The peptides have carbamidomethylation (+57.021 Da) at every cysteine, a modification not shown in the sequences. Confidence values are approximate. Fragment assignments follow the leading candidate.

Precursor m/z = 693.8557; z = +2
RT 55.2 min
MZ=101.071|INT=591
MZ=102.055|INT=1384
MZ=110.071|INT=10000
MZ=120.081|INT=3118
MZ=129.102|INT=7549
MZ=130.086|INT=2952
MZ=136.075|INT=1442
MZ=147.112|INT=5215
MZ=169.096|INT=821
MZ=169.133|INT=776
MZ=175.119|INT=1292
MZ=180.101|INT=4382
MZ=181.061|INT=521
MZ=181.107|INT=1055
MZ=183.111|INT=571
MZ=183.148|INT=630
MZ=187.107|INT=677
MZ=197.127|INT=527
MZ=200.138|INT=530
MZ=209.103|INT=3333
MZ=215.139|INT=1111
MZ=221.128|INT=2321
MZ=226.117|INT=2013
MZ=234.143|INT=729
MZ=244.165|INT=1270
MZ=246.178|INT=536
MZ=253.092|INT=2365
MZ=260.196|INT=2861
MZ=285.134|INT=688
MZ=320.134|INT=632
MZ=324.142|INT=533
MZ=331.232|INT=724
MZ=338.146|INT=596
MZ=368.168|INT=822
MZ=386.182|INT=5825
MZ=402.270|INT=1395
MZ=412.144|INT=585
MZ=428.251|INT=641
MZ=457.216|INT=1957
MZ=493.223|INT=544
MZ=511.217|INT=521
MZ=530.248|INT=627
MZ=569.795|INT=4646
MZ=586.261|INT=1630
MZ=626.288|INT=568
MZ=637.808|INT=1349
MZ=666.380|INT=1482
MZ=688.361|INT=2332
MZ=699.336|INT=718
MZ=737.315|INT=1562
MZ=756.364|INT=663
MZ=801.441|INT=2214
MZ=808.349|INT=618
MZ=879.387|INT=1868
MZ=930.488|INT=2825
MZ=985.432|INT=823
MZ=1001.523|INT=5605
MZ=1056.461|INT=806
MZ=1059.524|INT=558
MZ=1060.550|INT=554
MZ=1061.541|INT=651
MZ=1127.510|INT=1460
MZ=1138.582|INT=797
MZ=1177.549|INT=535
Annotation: Imm-E at 102.055, Imm-H at 110.071, Imm-F at 120.081, y1-H2O at 129.102, y1-NH3 at 130.086, y1 at 147.112, HA-CO internal at 181.107, HA internal at 209.103, a2 at 221.128, y2 at 260.196, FH internal at 285.134, HAE-H2O internal at 320.134, y3 at 331.232, HAE internal at 338.146, b3-H2O at 368.168, b3 at 386.182, y4 at 402.270, b4 at 457.216, b9^2 at 493.223, y11^2 at 569.795, b5 at 586.261, y7 at 688.361, b7 at 756.364, y8 at 801.441, y9 at 930.488, b9 at 985.432, y10 at 1001.523, b10 at 1056.461, b11 at 1127.510, y11 at 1138.582
Rank 1: TFHAELGNDAALK
Confidence: very strong
Theoretical neutral mass: 1385.6939 Da
Explained intensity: 69%

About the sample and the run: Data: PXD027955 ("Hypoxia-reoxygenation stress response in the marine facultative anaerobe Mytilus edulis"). The sample comes from Mytilus edulis. Conditions of this sample: material: digestive gland mitochondria; extract: phosphoprotein enrichment; treatment: hypoxia-reoxygenation (10 min anoxia, 15 min reoxygenation). The sample was digested using trypsin. Measured on Q Exactive.